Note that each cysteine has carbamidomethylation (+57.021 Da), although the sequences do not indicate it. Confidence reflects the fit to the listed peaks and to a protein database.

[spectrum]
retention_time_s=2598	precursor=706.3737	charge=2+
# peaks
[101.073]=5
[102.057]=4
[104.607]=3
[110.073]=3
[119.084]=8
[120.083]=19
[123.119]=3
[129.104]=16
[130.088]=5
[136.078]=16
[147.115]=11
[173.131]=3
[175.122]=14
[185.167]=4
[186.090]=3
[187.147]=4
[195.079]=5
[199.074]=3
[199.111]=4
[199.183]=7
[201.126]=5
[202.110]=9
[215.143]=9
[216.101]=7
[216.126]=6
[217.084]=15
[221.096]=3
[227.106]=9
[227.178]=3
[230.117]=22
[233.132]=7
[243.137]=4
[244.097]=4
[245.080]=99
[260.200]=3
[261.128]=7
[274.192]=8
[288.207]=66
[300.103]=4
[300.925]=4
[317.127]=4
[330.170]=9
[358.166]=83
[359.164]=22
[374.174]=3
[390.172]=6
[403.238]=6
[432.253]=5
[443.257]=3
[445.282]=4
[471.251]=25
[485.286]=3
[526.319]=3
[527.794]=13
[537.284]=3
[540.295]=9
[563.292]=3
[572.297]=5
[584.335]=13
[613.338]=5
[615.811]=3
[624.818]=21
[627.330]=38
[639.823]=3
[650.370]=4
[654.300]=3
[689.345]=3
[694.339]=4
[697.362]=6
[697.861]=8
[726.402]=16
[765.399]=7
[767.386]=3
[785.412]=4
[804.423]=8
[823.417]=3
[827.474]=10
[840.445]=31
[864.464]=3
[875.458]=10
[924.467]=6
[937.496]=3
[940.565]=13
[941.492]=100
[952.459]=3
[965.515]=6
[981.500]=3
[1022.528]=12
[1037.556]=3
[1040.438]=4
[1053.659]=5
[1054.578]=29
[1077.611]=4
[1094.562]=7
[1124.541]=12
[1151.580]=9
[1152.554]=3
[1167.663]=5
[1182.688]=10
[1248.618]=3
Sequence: DELITNVSHDIR (0.99)
Molecular formula: C59H98N18O22
Calculated monoisotopic mass: 1410.7103 Da
Matched intensity: 61%
Cleavages seen: 10 of 11
Neutral mass: 1410.733 Da
What each peak is: y1+ at 175.122 | y2+ at 288.207 | y3+ at 403.238 | y4+ at 540.295 | y5+ at 627.330 | y6+ at 726.402 | y7+ at 840.445 | y8+ at 941.492 | y9+ at 1054.578 | y9++ at 527.794 | y10+ at 1167.663 | y10++ at 584.335 | b2+ at 245.080 | b3+ at 358.166 | b4+ at 471.251 | b5+ at 572.297 | b7+ at 785.412 | b10+ at 1124.541 | y7-NH3+ at 823.417 | y8-NH3+ at 924.467 | y9-NH3+ at 1037.556 | a2+ at 217.084 | a3+ at 330.170 | a4+ at 443.257 | precursor-H2O++ at 697.362 | precursor-NH3++ at 697.861 | internal IT-CO at 187.147 | internal LI-CO at 199.183 | internal IT at 215.143 | internal TN at 216.101 | internal LI at 227.178 | internal EL at 243.137 | Imm-E at 102.057 | Imm-H at 110.073
Apparently also in the isolation window: YPEFATEEGQLK, 2+, precursor 706.35. Ions: y1+ at 147.115 | y2+ at 260.200 | b2+ at 261.128 | b3+ at 390.172 | y4+ at 445.282 | y7+ at 804.423 | y8+ at 875.458 | y9+ at 1022.528 | y10+ at 1151.580

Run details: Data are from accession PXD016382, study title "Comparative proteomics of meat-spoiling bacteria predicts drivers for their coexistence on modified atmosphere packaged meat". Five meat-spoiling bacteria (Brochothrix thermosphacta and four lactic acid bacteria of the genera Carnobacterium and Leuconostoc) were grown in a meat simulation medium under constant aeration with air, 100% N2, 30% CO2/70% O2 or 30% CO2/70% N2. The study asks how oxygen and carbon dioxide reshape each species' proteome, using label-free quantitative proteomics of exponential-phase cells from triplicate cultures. Sample details: material: bacterial cells; medium: meat simulation medium; time: exponential growth phase. Digestion enzyme: trypsin. Tandem mass spectra were obtained on Q Exactive HF-X by means of HCD fragmentation.